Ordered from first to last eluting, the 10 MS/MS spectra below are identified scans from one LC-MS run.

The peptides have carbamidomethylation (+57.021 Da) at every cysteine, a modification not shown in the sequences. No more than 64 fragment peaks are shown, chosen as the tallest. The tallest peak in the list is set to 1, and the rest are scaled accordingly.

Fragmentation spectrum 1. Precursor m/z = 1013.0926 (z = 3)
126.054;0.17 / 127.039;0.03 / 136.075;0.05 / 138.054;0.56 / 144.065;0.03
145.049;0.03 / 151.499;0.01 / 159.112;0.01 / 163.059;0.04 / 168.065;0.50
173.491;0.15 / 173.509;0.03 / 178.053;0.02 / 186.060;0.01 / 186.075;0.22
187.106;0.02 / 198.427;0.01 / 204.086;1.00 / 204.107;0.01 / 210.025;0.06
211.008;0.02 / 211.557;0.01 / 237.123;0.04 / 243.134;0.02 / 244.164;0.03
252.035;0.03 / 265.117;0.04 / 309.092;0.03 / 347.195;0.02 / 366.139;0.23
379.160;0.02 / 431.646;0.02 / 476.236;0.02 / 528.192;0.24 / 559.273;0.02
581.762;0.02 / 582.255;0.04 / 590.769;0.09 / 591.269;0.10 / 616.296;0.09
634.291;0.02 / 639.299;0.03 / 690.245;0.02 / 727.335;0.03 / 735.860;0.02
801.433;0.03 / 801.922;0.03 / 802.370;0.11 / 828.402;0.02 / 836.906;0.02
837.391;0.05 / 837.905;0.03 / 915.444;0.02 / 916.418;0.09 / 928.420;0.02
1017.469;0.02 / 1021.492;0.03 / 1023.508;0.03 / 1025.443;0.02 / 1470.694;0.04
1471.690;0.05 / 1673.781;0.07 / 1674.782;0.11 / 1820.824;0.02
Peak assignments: [(347.20, "y3"), (476.24, "y4"), (639.30, "y5"), (928.42, "y8"), (187.11, "b2"), (1025.44, "y9-NH3"), (634.29, "y11-NH3^2"), (159.11, "a2"), (138.05, "oxonium HexNAc fragment"), (144.07, "oxonium HexNAc fragment"), (168.07, "oxonium HexNAc-2H2O"), (186.08, "oxonium HexNAc-H2O"), (204.09, "oxonium HexNAc"), (366.14, "oxonium HexHexNAc"), (528.19, "oxonium Hex2HexNAc"), (735.86, "Y0^2"), (837.39, "Y1^2"), (1470.69, "Y0"), (1673.78, "Y1"), (243.13, "internal LE"), (136.08, "imm(Y)"), (1471.69, "Y0+i"), (1674.78, "Y1+i")]
Proposed sequence: SVLENTTSYEEAK plus an N-glycan near 1566 Da; its composition is open, taking the precursor as the M+1 isotope peak - 90%
Neutral mass: 3036.256 Da

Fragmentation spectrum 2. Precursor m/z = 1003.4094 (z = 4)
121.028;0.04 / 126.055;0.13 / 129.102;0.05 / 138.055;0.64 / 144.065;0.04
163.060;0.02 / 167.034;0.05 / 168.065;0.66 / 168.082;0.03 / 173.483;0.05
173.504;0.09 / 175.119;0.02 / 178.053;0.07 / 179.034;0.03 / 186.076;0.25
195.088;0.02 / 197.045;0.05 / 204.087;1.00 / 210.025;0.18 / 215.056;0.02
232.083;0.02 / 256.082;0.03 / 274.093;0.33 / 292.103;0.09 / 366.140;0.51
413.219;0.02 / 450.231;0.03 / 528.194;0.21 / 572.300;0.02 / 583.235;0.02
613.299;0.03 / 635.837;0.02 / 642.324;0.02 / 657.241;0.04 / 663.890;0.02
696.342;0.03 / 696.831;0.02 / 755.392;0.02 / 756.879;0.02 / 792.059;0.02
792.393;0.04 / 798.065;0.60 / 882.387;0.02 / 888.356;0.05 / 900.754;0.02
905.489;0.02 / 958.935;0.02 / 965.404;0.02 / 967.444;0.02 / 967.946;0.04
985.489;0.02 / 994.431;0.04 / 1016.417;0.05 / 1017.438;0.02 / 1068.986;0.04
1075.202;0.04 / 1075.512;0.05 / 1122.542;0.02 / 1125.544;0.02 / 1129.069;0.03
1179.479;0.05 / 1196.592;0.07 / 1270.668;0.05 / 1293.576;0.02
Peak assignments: [(175.12, "y1"), (450.23, "y4"), (613.30, "y5"), (888.36, "y7"), (1016.42, "y8"), (1179.48, "y9"), (882.39, "y15^2"), (413.22, "b4"), (642.32, "b7"), (755.39, "b8"), (138.06, "oxonium HexNAc fragment"), (144.07, "oxonium HexNAc fragment"), (168.07, "oxonium HexNAc-2H2O"), (186.08, "oxonium HexNAc-H2O"), (204.09, "oxonium HexNAc"), (274.09, "oxonium NeuAc-H2O"), (292.10, "oxonium NeuAc"), (366.14, "oxonium HexHexNAc"), (528.19, "oxonium Hex2HexNAc"), (657.24, "oxonium HexHexNAcNeuAc"), (967.44, "Y0^2"), (1068.99, "Y1^2"), (967.95, "Y0^2+i")]
Proposed sequence: AVN(HexNAc4Hex6NeuAc1)QTGALYQCDYSTSR selected as M+1 - 90%
Monoisotopic mass: 4008.5934 Da
Share of listed intensity explained: 66%
Neutral mass: 4009.608 Da (M+1 peak)

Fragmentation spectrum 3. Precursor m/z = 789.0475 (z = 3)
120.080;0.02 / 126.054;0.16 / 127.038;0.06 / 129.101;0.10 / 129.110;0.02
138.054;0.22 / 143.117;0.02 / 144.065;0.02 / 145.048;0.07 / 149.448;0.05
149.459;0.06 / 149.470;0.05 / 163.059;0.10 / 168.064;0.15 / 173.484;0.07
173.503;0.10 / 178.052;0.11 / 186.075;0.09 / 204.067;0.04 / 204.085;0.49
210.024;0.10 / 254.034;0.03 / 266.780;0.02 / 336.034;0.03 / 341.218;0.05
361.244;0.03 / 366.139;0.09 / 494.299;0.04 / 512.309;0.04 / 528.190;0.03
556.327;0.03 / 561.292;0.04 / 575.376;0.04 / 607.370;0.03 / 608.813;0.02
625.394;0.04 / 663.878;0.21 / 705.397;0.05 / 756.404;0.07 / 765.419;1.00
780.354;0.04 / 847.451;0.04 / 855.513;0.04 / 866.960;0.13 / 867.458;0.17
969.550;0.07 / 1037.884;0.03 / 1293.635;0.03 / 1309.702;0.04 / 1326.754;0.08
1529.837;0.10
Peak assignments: [(556.33, "b5"), (855.51, "b8"), (969.55, "b9"), (129.10, "y1-H2O"), (138.05, "oxonium HexNAc fragment"), (144.07, "oxonium HexNAc fragment"), (168.06, "oxonium HexNAc-2H2O"), (186.08, "oxonium HexNAc-H2O"), (204.09, "oxonium HexNAc"), (366.14, "oxonium HexHexNAc"), (528.19, "oxonium Hex2HexNAc"), (663.88, "Y0^2"), (765.42, "Y1^2"), (866.96, "Y2^2"), (1326.75, "Y0"), (1529.84, "Y1"), (867.46, "Y2^2+i")]
Proposed sequence: KAWGISVLNPNK carrying about 1038 Da of N-glycan of unsettled composition - 90%
Neutral mass: 2364.121 Da

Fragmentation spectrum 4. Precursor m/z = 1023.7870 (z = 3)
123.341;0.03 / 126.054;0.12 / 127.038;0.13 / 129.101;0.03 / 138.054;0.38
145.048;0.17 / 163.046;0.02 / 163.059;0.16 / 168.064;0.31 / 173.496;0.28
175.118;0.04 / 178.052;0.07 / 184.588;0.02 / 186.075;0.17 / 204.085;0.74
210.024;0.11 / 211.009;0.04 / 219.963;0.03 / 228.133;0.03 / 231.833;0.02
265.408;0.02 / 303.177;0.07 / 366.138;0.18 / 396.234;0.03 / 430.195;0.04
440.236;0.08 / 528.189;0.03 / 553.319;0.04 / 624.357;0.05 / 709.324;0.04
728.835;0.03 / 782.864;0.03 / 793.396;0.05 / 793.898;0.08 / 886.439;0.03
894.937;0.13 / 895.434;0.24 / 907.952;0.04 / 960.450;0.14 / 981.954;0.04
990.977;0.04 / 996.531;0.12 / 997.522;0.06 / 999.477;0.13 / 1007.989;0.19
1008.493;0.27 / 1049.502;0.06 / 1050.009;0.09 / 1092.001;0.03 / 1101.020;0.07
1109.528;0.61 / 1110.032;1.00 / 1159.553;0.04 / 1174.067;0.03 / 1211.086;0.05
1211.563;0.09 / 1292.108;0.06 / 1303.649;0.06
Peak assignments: [(175.12, "y1"), (303.18, "y2"), (440.24, "y3"), (553.32, "y4"), (624.36, "y5"), (996.53, "y8"), (1303.65, "y11"), (793.40, "y14^2"), (430.20, "b4"), (138.05, "oxonium HexNAc fragment"), (168.06, "oxonium HexNAc-2H2O"), (186.08, "oxonium HexNAc-H2O"), (204.09, "oxonium HexNAc"), (366.14, "oxonium HexHexNAc"), (528.19, "oxonium Hex2HexNAc"), (1007.99, "Y0^2"), (1109.53, "Y1^2"), (228.13, "internal LN"), (793.90, "y14^2+i"), (1008.49, "Y0^2+i"), (1110.03, "Y1^2+i")]
Proposed sequence: SDLNPAN(HexNAc2Hex4)GSYPFQALHQR - 90%
Monoisotopic mass: 3068.3357 Da
Error: +1.1 ppm
Share of listed intensity explained: 62%
Neutral mass: 3068.339 Da

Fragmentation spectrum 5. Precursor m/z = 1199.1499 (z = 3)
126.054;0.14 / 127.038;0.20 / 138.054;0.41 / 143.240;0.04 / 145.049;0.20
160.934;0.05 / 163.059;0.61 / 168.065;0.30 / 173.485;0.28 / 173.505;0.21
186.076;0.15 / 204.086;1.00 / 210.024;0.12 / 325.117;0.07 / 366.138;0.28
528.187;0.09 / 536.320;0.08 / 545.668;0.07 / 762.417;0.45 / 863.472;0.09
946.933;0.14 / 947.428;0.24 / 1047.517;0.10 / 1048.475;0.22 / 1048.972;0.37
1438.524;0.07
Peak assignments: [(536.32, "y4"), (762.42, "y6"), (863.47, "y7"), (138.05, "oxonium HexNAc fragment"), (168.07, "oxonium HexNAc-2H2O"), (186.08, "oxonium HexNAc-H2O"), (204.09, "oxonium HexNAc"), (366.14, "oxonium HexHexNAc"), (528.19, "oxonium Hex2HexNAc"), (946.93, "Y0^2"), (1048.48, "Y1^2"), (947.43, "Y0^2+i"), (1048.97, "Y1^2+i")]
Proposed sequence: TGFYGEN(HexNAc2Hex8)CTTPEFLTR - 90%
Monoisotopic mass: 3594.4224 Da
Error: +1.5 ppm
Share of listed intensity explained: 64%
Neutral mass: 3594.428 Da

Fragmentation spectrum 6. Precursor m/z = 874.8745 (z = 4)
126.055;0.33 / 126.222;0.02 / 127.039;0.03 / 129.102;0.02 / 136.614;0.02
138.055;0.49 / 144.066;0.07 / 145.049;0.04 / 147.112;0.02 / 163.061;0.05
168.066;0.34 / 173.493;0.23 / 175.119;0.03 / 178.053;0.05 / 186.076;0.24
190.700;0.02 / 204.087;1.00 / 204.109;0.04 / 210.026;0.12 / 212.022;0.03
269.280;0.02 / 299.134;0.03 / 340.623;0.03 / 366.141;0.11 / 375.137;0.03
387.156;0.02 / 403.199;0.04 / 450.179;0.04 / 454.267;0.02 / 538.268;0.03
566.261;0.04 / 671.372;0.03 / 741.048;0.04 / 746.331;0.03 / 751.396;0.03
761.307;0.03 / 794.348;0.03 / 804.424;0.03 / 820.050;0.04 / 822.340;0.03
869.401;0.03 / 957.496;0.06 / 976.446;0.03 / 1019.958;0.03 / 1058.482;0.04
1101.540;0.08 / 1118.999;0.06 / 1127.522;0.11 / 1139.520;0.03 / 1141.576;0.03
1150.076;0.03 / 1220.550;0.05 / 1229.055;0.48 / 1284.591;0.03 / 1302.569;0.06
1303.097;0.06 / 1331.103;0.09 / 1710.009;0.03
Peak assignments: [(175.12, "y1"), (450.18, "y3"), (822.34, "y6"), (1058.48, "y8"), (976.45, "y16^2"), (1019.96, "y17^2"), (794.35, "y13-NH3^2"), (138.06, "oxonium HexNAc fragment"), (144.07, "oxonium HexNAc fragment"), (168.07, "oxonium HexNAc-2H2O"), (186.08, "oxonium HexNAc-H2O"), (204.09, "oxonium HexNAc"), (366.14, "oxonium HexHexNAc"), (1127.52, "Y0^2"), (1229.06, "Y1^2")]
Proposed sequence: TNSSFIQGFVDHVKEDCDR, glycosylated (about 1241 Da of glycan, composition uncertain), taking the precursor as the M+1 isotope peak - 90%
Neutral mass: 3495.469 Da

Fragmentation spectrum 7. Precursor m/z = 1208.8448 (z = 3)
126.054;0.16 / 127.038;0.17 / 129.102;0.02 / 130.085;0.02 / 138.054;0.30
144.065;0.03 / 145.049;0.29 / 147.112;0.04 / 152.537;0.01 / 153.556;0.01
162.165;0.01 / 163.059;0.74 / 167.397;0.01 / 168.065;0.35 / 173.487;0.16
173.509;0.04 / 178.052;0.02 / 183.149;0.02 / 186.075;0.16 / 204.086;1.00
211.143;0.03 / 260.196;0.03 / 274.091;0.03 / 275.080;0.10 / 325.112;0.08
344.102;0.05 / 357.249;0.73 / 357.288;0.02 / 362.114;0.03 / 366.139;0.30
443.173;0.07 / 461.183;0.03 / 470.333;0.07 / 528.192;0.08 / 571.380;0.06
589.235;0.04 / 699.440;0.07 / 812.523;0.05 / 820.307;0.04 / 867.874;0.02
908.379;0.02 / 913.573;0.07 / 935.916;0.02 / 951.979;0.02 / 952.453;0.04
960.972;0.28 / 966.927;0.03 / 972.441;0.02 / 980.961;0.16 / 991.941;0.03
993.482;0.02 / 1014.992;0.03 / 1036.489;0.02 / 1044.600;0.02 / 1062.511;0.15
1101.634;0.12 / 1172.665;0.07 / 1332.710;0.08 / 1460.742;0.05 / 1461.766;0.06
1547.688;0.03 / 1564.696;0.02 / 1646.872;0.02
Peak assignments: [(147.11, "y1"), (260.20, "y2"), (357.25, "y3"), (470.33, "y4"), (571.38, "y5"), (699.44, "y6"), (812.52, "y7"), (913.57, "y8"), (1044.60, "y9"), (1101.63, "y10"), (1172.67, "y11"), (1332.71, "y12"), (1460.74, "y13"), (1646.87, "y15"), (275.08, "b2"), (362.11, "b3"), (461.18, "b4"), (589.24, "b5"), (820.31, "b7"), (1564.70, "b14"), (129.10, "y1-H2O"), (130.09, "y1-NH3"), (344.10, "b3-H2O"), (443.17, "b4-H2O"), (1547.69, "b14-NH3"), (138.05, "oxonium HexNAc fragment"), (144.07, "oxonium HexNAc fragment"), (168.07, "oxonium HexNAc-2H2O"), (186.08, "oxonium HexNAc-H2O"), (204.09, "oxonium HexNAc"), (366.14, "oxonium HexHexNAc"), (528.19, "oxonium Hex2HexNAc"), (960.97, "Y0^2"), (1062.51, "Y1^2"), (183.15, "internal IP-CO"), (211.14, "internal IP")]
Proposed sequence: N(HexNAc2Hex8)CSVQCAGMTLQTIPLK selected as M+1 - 90%
Monoisotopic mass: 3622.5081 Da
Share of listed intensity explained: 67%
Neutral mass: 3623.513 Da (M+1 peak)

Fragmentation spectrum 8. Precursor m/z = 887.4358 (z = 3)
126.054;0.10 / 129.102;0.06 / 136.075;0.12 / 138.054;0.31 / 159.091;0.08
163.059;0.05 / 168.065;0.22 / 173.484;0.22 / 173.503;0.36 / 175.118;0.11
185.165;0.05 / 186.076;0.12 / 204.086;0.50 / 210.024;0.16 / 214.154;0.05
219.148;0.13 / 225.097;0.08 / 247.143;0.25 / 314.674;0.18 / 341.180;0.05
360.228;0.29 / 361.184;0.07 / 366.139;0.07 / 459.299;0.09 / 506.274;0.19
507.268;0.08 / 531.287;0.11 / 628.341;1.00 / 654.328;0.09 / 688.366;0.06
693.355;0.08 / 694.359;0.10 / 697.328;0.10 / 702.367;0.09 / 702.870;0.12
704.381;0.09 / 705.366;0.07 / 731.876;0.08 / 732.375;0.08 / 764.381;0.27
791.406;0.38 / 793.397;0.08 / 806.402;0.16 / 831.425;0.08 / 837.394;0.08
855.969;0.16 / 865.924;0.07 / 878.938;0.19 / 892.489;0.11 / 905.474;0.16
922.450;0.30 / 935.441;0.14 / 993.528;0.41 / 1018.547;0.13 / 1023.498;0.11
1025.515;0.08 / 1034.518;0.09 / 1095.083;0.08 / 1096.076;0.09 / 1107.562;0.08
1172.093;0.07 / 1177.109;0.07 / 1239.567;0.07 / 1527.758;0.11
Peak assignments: [(175.12, "y1"), (506.27, "y4"), (247.14, "b2"), (360.23, "b3"), (459.30, "b4"), (654.33, "y12-NH3^2"), (219.15, "a2"), (138.05, "oxonium HexNAc fragment"), (168.07, "oxonium HexNAc-2H2O"), (186.08, "oxonium HexNAc-H2O"), (204.09, "oxonium HexNAc"), (366.14, "oxonium HexHexNAc"), (993.53, "Y1^2"), (1095.08, "Y2^2")]
Proposed sequence: VFIVPVGNHSNIPFSR, glycosylated (about 876 Da of glycan, composition uncertain), taking the precursor as the M+1 isotope peak - 90%
Neutral mass: 2659.286 Da

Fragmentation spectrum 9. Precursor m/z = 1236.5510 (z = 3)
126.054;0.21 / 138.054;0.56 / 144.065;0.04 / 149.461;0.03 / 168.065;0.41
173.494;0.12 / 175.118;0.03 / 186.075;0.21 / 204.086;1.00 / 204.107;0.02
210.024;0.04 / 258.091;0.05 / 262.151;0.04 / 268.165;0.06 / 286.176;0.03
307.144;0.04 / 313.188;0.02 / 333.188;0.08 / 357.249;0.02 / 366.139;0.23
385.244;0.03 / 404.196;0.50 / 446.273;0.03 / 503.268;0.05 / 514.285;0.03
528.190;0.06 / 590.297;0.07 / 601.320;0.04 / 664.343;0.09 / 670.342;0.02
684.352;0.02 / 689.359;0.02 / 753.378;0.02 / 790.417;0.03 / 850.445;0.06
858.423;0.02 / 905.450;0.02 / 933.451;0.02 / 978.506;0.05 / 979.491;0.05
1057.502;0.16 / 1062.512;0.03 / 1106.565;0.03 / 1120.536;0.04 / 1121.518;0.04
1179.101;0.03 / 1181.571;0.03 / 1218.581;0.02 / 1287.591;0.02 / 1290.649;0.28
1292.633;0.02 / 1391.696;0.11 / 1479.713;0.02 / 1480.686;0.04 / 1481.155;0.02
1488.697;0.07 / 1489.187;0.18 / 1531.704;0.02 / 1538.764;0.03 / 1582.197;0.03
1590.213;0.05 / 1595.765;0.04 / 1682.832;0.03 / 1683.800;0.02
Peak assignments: [(307.14, "y2"), (404.20, "y3"), (503.27, "y4"), (590.30, "y5"), (689.36, "y6"), (790.42, "y7"), (905.45, "y8"), (1120.54, "y10"), (1121.52, "y21^2"), (138.05, "oxonium HexNAc fragment"), (144.07, "oxonium HexNAc fragment"), (168.07, "oxonium HexNAc-2H2O"), (186.08, "oxonium HexNAc-H2O"), (204.09, "oxonium HexNAc"), (366.14, "oxonium HexHexNAc"), (528.19, "oxonium Hex2HexNAc"), (1488.70, "Y0^2"), (1590.21, "Y1^2"), (258.09, "internal PC"), (268.17, "internal VSV-H2O"), (286.18, "internal VSV"), (1489.19, "Y0^2+i")]
Proposed sequence: N(HexNAc2Hex2)GTSFDIHYGSGSLSGYLSQDTVSVPCK selected as M+1 - 90%
Monoisotopic mass: 3705.6251 Da
Share of listed intensity explained: 64%
Neutral mass: 3706.631 Da (M+1 peak)

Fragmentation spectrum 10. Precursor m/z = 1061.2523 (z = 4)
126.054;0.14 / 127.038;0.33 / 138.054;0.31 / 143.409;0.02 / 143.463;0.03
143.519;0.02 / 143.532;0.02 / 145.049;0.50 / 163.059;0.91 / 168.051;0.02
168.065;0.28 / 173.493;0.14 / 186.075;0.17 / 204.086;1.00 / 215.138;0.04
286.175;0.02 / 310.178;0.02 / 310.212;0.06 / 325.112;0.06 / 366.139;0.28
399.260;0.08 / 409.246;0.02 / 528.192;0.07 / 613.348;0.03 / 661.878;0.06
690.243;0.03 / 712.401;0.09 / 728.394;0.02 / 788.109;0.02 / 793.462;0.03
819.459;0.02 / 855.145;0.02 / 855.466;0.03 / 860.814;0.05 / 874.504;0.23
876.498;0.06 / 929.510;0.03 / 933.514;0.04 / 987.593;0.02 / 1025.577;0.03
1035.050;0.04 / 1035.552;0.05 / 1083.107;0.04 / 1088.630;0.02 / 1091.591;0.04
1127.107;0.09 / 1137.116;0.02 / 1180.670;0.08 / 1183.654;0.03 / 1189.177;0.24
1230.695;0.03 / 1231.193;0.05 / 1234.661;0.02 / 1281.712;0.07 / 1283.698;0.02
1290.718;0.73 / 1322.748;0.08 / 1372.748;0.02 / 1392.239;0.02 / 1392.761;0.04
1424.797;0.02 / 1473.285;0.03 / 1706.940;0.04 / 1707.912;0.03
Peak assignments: [(310.18, "y2"), (409.25, "y3"), (874.50, "y8"), (987.59, "y9"), (1088.63, "y10"), (613.35, "y11^2"), (1322.75, "y12"), (661.88, "y12^2"), (712.40, "y13^2"), (819.46, "y15^2"), (876.50, "y16^2"), (933.51, "y17^2"), (1025.58, "y19^2"), (215.14, "b2"), (399.26, "b4"), (310.21, "b3-H2O"), (1372.75, "b13-H2O"), (138.05, "oxonium HexNAc fragment"), (168.07, "oxonium HexNAc-2H2O"), (186.08, "oxonium HexNAc-H2O"), (204.09, "oxonium HexNAc"), (366.14, "oxonium HexHexNAc"), (528.19, "oxonium Hex2HexNAc"), (860.81, "Y1^3"), (1189.18, "Y0^2"), (1290.72, "Y1^2"), (1392.24, "Y2^2"), (1473.29, "Y3^2"), (286.18, "internal TIA")]
Proposed sequence: ITIAIN(HexNAc2Hex9)NTLTPHTLPPGTIVYK - 90%
Monoisotopic mass: 4240.9758 Da
Error: +1.0 ppm
Share of listed intensity explained: 57%
Neutral mass: 4240.980 Da

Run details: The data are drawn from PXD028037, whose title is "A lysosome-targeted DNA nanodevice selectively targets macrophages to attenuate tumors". The sample is from Mus musculus. The digestion used trypsin. Fragmentation by HCD; spectra measured on Orbitrap Fusion Lumos.